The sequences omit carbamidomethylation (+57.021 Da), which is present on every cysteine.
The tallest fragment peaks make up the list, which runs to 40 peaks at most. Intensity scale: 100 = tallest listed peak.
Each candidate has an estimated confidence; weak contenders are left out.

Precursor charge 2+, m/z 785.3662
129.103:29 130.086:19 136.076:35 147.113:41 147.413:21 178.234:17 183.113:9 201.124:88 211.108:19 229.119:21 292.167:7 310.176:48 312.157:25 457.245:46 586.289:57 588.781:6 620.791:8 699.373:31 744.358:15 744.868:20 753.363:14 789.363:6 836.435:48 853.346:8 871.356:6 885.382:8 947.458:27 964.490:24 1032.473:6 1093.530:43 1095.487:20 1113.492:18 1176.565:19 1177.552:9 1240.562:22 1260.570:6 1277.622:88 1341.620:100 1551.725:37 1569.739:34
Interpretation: EVTM[Oxidation]EQHIEFYK, 0.99
PTMs: oxidation on M4
Theoretical neutral mass: 1568.7181 Da
Error: -0.2 ppm
Bonds covered: 10 of 11
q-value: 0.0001
From protein: Heat shock protein 75 kDa, mitochondrial (LOC113508241, A0A7E5X1F1)
Residues: 299-310
Protein's organism: Trichoplusia ni
Neutral mass: 1568.718 Da
Order not shown by the fragments: E1-V2
Peak labels:
* 129.103 = y1-H2O+
* 130.086 = y1-NH3+
* 136.076 = Imm-Y
* 147.113 = y1+
* 201.124 = a2+
* 211.108 = b2-H2O+
* 229.119 = b2+
* 292.167 = y2-H2O+
* 310.176 = y2+
* 312.157 = b3-H2O+
* 457.245 = y3+
* 586.289 = y4+
* 620.791 = y9++
* 699.373 = y5+
* 836.435 = y6+
* 853.346 = b7-H2O+
* 871.356 = b7+
* 947.458 = y7-NH3+
* 964.490 = y7+
* 1093.530 = y8+
* 1095.487 = b9-H2O+
* 1113.492 = b9+
* 1176.565 = y9-CH4SO+
* 1240.562 = y9+
* 1260.570 = b10+
* 1277.622 = y10-CH4SO+
* 1341.620 = y10+
* 1569.739 = precursor+

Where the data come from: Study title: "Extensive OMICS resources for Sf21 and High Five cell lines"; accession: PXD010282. Organisms in this study: Spodoptera frugiperda and Trichoplusia ni. Recorded for this sample: strain: High Five; material: cells; extract: tryptic peptides, high pH reversed-phase prefractionated; method: MaxQuant Andromeda peak list, HCD FTMS. Digestion protease: trypsin. Fragments with a clear isotope pattern were recalculated as singly charged ions.